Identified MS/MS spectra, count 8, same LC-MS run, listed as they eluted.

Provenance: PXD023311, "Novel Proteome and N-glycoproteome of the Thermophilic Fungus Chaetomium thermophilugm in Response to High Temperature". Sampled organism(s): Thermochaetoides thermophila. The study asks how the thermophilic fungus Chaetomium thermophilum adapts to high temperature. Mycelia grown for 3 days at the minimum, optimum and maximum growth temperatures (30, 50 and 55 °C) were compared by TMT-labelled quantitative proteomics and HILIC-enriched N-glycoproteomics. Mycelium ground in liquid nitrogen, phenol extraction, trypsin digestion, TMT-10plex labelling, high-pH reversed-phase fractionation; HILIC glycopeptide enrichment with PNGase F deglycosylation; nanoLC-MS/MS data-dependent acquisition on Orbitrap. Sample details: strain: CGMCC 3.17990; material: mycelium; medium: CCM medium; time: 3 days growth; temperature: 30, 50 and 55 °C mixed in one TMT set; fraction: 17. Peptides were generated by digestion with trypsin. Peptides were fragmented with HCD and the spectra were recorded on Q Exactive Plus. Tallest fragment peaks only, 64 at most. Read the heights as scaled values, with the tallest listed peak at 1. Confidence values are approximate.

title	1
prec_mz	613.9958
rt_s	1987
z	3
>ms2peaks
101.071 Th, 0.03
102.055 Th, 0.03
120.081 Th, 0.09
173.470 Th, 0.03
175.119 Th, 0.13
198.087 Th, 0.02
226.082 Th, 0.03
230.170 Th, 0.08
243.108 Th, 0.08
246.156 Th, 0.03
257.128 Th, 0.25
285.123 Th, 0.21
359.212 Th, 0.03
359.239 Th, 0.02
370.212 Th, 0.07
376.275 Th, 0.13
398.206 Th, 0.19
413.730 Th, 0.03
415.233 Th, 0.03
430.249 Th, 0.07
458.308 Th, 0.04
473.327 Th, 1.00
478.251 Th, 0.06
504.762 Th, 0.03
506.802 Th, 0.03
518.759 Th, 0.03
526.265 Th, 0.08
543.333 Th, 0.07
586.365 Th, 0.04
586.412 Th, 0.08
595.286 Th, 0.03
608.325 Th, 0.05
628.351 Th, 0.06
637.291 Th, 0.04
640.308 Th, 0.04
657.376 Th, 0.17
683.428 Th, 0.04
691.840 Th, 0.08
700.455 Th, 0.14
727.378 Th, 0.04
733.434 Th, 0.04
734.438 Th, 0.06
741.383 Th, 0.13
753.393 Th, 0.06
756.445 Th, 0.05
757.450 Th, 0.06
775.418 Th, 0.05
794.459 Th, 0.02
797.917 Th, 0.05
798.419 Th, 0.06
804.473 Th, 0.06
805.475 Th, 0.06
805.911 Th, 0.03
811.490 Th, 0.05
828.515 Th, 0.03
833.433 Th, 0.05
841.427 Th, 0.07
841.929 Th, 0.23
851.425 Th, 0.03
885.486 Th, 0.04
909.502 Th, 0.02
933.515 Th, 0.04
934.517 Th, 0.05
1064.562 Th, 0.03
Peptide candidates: {"(tmt)-EAINVEEAFQVIAR + a sodium ion in place of a proton (+21.982 Da) (site open)": "strong"}
Neutral mass: 1838.966 Da
Ion assignments: 657.376 (b4), 175.119 (y1), 741.383 (y13++), 120.081 (imm F), 230.170 (whole tag), 543.333 (b3), 430.249 (b2), 478.251 (y8++), 805.475 (y7 isotope), 804.473 (y7), 756.445 (b5), 608.325 (prec-NH3+++), 885.486 (b6), 733.434 (y6), 586.365 (y5), 458.308 (y4), 246.156 (y2), 359.212 (b1), 102.055 (imm E), 101.071 (imm Q), 359.239 (y3)

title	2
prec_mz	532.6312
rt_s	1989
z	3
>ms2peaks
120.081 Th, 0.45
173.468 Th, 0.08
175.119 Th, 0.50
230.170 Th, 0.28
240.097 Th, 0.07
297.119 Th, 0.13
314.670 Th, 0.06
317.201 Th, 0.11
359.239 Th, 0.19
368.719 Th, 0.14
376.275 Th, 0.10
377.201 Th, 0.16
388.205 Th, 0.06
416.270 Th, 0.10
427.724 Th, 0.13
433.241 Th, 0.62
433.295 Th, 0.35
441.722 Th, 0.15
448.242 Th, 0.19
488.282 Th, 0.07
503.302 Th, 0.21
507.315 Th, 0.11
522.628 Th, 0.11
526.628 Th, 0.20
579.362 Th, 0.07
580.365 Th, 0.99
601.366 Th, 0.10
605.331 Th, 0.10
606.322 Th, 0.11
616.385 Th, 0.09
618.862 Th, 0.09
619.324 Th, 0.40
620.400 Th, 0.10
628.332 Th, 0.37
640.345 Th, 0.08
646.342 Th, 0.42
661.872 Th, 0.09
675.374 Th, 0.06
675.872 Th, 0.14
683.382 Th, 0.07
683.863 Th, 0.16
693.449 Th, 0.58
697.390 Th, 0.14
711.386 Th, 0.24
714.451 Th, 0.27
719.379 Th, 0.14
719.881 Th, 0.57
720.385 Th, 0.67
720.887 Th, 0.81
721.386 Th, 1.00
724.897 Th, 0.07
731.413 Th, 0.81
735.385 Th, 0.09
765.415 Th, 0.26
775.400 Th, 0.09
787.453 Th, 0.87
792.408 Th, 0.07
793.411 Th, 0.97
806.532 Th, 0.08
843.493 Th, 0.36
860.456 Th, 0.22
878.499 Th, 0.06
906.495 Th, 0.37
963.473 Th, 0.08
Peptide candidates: {"(tmt)-SVSLDEIIEIAR with a sodium ion in place of a proton (+21.982 Da) (unlocalised)": "strong"}
Neutral mass: 1594.872 Da
Ion assignments: 731.413 (b5), 433.241 (y7++), 175.119 (y1), 230.170 (whole tag), 714.451 (y6), 503.302 (b3), 526.628 (prec-H2O+++), 359.239 (y3), 317.201 (b1), 601.366 (y5), 416.270 (b2), 616.385 (b4), 640.345 (y11++), 963.473 (y8-NH3), 488.282 (y4)

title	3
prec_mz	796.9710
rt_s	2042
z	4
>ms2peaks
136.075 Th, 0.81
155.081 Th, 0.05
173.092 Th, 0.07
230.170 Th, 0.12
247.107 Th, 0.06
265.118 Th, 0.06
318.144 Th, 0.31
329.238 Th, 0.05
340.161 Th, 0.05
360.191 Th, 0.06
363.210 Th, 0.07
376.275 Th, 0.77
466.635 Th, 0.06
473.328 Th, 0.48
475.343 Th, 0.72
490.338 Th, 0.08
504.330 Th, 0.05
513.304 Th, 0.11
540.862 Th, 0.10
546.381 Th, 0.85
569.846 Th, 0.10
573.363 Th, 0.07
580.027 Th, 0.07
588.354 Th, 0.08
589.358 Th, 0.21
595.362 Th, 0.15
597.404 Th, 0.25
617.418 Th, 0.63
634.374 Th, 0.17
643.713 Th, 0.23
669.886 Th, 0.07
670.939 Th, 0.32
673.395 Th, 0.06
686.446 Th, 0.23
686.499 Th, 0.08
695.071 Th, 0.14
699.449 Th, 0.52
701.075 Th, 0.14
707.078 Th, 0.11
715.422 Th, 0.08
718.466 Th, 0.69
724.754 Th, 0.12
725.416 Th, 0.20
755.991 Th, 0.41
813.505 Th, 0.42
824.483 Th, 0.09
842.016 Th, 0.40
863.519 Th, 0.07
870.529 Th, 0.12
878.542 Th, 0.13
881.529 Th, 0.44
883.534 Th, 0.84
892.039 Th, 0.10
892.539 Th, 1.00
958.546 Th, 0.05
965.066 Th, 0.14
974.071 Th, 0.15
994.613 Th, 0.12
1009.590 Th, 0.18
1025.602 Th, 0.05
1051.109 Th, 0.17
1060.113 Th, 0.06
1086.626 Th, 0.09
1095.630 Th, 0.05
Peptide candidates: {"(tmt)-VK(tmt)PPVTLFGLDGTYATALYTAAVK(tmt) isolated at M+1": "very strong"}
Modified residues: a TMT 6/10/11-plex tag on the N-terminus, a TMT 6/10/11-plex tag on K2 and a TMT 6/10/11-plex tag on K24 | Share of listed intensity explained: 73% | Bonds covered: 21 of 23 | Neutral mass: 3183.855 Da (M+1 peak)
Ion assignments: 892.539 (b13++), 546.381 (y3), 883.534 (b13-H2O++), 136.075 (imm Y), 376.275 (y1), 475.343 (y2), 718.466 (y5), 617.418 (y4), 699.449 (b9++), 881.529 (y6), 813.505 (b11++), 755.991 (b10++), 842.016 (b12++), 670.939 (b8++), 597.404 (b7++), 1009.590 (b15++), 1051.109 (b16-H2O++), 974.071 (b14++), 965.066 (b14-H2O++), 230.170 (whole tag), 994.613 (y7), 540.862 (b6++), 1086.626 (b17-H2O++), 686.499 (b2), 490.338 (b5++), 863.519 (y6-H2O), 173.092 (int(AT)), 1060.113 (b16++), 265.118 (int(TY)), 247.107 (int(TY-H2O)), 155.081 (int(AT-H2O)), 1095.630 (b17++), 329.238 (b1)

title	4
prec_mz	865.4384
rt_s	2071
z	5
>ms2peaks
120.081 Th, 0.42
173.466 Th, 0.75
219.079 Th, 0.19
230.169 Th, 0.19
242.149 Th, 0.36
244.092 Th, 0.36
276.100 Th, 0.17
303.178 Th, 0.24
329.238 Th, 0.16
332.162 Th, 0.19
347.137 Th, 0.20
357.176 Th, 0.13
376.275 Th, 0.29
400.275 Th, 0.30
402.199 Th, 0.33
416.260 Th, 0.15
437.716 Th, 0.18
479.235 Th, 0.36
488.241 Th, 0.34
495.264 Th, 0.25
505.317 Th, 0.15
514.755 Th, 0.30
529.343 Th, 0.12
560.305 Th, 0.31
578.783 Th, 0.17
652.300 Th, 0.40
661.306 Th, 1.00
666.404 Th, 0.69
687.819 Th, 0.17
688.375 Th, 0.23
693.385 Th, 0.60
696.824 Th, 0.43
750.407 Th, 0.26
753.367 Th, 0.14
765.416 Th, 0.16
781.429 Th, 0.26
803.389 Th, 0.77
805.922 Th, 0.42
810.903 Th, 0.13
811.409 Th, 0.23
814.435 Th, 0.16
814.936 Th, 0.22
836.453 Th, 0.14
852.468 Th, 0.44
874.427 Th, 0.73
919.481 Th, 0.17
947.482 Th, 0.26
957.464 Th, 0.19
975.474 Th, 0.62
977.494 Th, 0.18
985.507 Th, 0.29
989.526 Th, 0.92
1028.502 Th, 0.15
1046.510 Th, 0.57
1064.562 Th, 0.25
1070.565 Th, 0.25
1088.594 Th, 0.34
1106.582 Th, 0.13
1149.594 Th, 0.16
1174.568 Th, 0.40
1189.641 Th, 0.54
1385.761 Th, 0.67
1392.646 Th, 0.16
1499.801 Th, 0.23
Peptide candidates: {"(tmt)-VAC(cam)QDATAQM(ox)AILQFMSAGLDQVQNPVTVHADHLIAGR isolated at M+1": "very strong"}
Modified residues: a TMT 6/10/11-plex tag on the N-terminus, carbamidomethylation on C3 and oxidation on M10 | Share of listed intensity explained: 69% | Bonds covered: 24 of 37 | Neutral mass: 4322.156 Da (M+1 peak)
Ion assignments: 989.526 (y9), 803.389 (b5), 874.427 (b6), 666.404 (y6), 1385.761 (y13), 975.474 (b7), 693.385 (y13++), 1046.510 (b8), 1189.641 (y11), 852.468 (y8), 805.922 (y15-NH3++), 120.081 (imm F), 1174.568 (b9), 244.092 (int(QD)), 242.149 (int(LQ)), 1088.594 (y10), 560.305 (b3), 400.275 (b2), 985.507 (y18++), 781.429 (y7), 947.482 (a7), 750.407 (y14++), 495.264 (y9++), 1070.565 (y20++), 303.178 (y3), 1499.801 (y14), 814.936 (y15++ isotope), 347.137 (int(AQM(ox))), 957.464 (b7-H2O), 219.079 (int(M(ox)A)), 230.169 (whole tag), 332.162 (int(M(ox)AI)), 276.100 (int(QM(ox))), 919.481 (y17-NH3++), 1392.646 (b11), 329.238 (b1), 814.435 (y15++), 1149.594 (y22++), 416.260 (y4), 1028.502 (b8-H2O), 357.176 (int(LDQ)), 529.343 (y5)

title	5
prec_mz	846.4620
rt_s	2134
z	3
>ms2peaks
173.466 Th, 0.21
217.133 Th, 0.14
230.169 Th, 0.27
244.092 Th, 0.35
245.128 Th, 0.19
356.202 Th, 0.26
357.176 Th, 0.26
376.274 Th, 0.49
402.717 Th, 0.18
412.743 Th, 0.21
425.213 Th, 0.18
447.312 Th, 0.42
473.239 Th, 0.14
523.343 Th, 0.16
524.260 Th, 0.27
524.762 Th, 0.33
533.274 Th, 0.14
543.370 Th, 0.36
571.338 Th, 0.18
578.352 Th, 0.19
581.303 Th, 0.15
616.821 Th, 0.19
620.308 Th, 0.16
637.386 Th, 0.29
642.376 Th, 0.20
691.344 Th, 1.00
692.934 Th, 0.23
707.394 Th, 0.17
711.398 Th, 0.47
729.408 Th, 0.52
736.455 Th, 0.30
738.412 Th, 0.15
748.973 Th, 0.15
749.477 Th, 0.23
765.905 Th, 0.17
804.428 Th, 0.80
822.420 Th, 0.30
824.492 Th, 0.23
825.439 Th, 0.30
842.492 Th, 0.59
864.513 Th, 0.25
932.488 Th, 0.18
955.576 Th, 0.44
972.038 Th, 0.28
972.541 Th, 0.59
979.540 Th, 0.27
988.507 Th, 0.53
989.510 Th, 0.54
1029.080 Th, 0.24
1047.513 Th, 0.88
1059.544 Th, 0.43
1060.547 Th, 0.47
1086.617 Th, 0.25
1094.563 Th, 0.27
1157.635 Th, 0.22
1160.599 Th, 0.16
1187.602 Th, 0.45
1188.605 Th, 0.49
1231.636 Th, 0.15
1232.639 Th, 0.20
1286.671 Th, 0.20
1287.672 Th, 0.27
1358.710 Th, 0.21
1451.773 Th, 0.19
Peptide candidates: {"(tmt)-AAGAAASLIMPFLDN(deam)QVNFK(tmt)": "very strong"}
Modified residues: a TMT 6/10/11-plex tag on the N-terminus, deamidation on N15 and a TMT 6/10/11-plex tag on K20 | Share of listed intensity explained: 27% | Bonds covered: 13 of 19 | Neutral mass: 2536.364 Da
Ion assignments: 842.492 (b8), 729.408 (b7), 376.274 (y1), 711.398 (b7-H2O), 955.576 (b9), 736.455 (y4), 637.386 (y3), 230.169 (whole tag), 1094.563 (y7), 979.540 (y6), 864.513 (y5), 1086.617 (b10), 642.376 (b6), 1451.773 (y10), 571.338 (b5), 523.343 (y2), 473.239 (int(PFLD))

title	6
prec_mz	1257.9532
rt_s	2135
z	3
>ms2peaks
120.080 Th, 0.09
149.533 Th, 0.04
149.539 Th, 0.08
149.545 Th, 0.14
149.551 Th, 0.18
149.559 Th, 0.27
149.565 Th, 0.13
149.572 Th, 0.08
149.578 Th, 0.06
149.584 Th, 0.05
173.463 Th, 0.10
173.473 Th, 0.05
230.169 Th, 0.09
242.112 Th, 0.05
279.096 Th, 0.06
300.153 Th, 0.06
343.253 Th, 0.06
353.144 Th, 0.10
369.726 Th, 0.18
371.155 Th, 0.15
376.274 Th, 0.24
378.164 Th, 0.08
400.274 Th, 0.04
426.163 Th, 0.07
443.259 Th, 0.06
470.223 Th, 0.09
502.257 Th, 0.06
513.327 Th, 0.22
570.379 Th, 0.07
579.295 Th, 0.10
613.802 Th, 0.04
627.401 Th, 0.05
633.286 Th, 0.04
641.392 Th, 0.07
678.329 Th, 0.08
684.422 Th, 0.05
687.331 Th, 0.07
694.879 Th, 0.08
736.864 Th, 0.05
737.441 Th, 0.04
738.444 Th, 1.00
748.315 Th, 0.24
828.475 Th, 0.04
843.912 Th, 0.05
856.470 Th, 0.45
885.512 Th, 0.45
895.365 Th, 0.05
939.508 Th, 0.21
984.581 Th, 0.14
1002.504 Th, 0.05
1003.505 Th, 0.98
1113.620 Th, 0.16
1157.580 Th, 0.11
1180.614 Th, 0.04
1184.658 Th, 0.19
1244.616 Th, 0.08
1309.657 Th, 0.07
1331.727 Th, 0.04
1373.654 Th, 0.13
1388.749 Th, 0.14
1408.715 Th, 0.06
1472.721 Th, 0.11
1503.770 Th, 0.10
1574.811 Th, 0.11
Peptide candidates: {"(tmt)-LGLGGGGDM(ox)PGSEVYDFVEAADGFAEVFPQHK(tmt) isolated at M+1": "very strong"}
Modified residues: a TMT 6/10/11-plex tag on the N-terminus, oxidation on M9 and a TMT 6/10/11-plex tag on K32 | Share of listed intensity explained: 74% | Bonds covered: 22 of 31 | Neutral mass: 3770.838 Da (M+1 peak)
Ion assignments: 738.444 (y4), 1003.505 (b9), 856.470 (b8), 885.512 (y5), 376.274 (y1), 939.508 (b9-CH4SO), 1184.658 (y8), 369.726 (y4++), 1113.620 (y7), 371.155 (int(PGSE)), 984.581 (y6), 1388.749 (y10), 1373.654 (b13), 1157.580 (b11), 1472.721 (b14), 1574.811 (y12), 1503.770 (y11), 470.223 (int(PGSEV)), 120.080 (imm F), 230.169 (whole tag), 694.879 (y10++), 378.164 (int(VYD)), 1244.616 (b12), 426.163 (int(YDF)), 570.379 (b4), 1309.657 (b13-CH4SO), 641.392 (y3), 279.096 (int(YD)), 300.153 (int(VEA)), 1408.715 (b14-CH4SO), 343.253 (b1), 443.259 (y5++), 684.422 (b6), 627.401 (b5), 1002.504 (y16-NH3++), 242.112 (int(PGS)), 1180.614 (b12-CH4SO), 828.475 (a8), 400.274 (b2), 1331.727 (y9), 633.286 (int(PGSEVY))

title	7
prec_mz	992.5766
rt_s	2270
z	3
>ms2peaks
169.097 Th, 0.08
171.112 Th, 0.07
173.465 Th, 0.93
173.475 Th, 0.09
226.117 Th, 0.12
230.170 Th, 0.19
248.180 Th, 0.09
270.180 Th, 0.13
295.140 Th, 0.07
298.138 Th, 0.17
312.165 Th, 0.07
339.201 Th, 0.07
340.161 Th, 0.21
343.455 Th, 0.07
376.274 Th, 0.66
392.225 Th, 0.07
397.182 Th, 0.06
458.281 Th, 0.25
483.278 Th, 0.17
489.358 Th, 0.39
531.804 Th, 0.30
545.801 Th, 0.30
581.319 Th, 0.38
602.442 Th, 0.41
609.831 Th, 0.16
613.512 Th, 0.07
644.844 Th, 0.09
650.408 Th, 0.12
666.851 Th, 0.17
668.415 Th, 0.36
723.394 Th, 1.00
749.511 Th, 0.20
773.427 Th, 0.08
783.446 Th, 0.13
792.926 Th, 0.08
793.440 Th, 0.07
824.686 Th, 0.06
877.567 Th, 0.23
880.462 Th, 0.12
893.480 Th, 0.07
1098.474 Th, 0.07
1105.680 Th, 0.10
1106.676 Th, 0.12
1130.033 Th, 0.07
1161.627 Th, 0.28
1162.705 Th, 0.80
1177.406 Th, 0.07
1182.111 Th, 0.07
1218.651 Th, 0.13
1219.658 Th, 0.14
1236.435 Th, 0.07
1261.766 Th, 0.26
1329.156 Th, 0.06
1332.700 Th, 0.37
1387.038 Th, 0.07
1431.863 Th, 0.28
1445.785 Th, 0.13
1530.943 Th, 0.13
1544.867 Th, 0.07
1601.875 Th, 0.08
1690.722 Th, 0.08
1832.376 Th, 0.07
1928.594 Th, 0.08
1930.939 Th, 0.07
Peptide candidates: {"(tmt)-VEPIDD(-h2o)LPAGNIVGLVGIDQFLLK(tmt)": "strong"}
Modified residues: a TMT 6/10/11-plex tag on the N-terminus, dehydration on D6 and a TMT 6/10/11-plex tag on K24 | Share of listed intensity explained: 55% | Bonds covered: 18 of 23 | Neutral mass: 2974.708 Da
Ion assignments: 1162.705 (y8), 376.274 (y1), 602.442 (y3), 489.358 (y2), 1332.700 (b11), 668.415 (b4), 1161.627 (b9), 1431.863 (y11), 1261.766 (y9), 458.281 (b2), 877.567 (y5), 340.161 (int(PAGN)), 749.511 (y4), 230.170 (whole tag), 1219.658 (b10 isotope), 1218.651 (b10), 1445.785 (b12), 783.446 (b5), 270.180 (int(IVG)), 1530.943 (y12), 226.117 (int(PAG)), 880.462 (b6), 650.408 (b4-H2O), 1106.676 (y7 isotope), 1105.680 (y7), 169.097 (int(PA)), 1601.875 (b14), 1544.867 (b13), 171.112 (int(GL)), 339.201 (int(LPAG))

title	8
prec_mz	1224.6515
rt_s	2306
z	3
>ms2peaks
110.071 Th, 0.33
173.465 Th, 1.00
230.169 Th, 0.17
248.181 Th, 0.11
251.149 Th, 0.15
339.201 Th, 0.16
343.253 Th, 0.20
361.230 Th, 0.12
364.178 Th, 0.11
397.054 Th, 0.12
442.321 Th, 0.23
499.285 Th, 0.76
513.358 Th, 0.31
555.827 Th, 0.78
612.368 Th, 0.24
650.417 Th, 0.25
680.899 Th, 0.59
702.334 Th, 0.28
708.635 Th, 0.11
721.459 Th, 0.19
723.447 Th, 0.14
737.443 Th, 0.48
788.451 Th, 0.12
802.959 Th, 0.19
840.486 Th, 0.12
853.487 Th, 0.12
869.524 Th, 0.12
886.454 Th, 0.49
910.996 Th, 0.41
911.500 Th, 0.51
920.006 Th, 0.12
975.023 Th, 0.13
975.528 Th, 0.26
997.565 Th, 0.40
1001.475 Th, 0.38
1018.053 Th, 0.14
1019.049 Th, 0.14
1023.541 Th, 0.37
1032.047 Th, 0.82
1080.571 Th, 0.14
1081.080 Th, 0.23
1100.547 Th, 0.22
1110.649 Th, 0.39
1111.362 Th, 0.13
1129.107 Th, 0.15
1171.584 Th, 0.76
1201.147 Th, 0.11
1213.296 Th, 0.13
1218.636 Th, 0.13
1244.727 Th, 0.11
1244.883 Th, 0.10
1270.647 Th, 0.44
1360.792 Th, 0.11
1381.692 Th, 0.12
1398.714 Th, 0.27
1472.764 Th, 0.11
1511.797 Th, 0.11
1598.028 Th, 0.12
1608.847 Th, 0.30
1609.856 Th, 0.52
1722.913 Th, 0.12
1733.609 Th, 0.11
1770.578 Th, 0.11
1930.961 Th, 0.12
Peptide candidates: {"(tmt)-IVAHAFEIIHLMTDQNPIQVAVDAIVNC(cam)GPR isolated at M+1": "very strong"}
Modified residues: a TMT 6/10/11-plex tag on the N-terminus and carbamidomethylation on C28 | Share of listed intensity explained: 78% | Bonds covered: 23 of 30 | Neutral mass: 3670.933 Da (M+1 peak)
Ion assignments: 1032.047 (b16++), 555.827 (b8++), 499.285 (b7++), 1171.584 (y11), 680.899 (b10++), 1609.856 (y15 isotope), 911.500 (b14++ isotope), 886.454 (y8), 737.443 (b11++), 1270.647 (y12), 910.996 (b14++), 997.565 (b7), 1110.649 (b8), 1001.475 (y9), 1023.541 (b16-NH3++), 110.071 (imm H), 513.358 (b3), 1608.847 (y15), 702.334 (y6), 1398.714 (y13), 975.528 (b15++ isotope), 650.417 (b4), 612.368 (b9++), 1081.080 (b17++ isotope), 442.321 (b2), 1100.547 (y10), 343.253 (b1), 802.959 (b12++), 721.459 (b5), 230.169 (whole tag), 339.201 (int(PIQ)), 251.149 (int(IH)), 1080.571 (b17++), 1218.636 (prec-NH3+++), 975.023 (b15++), 1381.692 (y13-NH3), 361.230 (b5++), 853.487 (b13++), 1360.792 (b10), 1201.147 (b19++), 1511.797 (y14)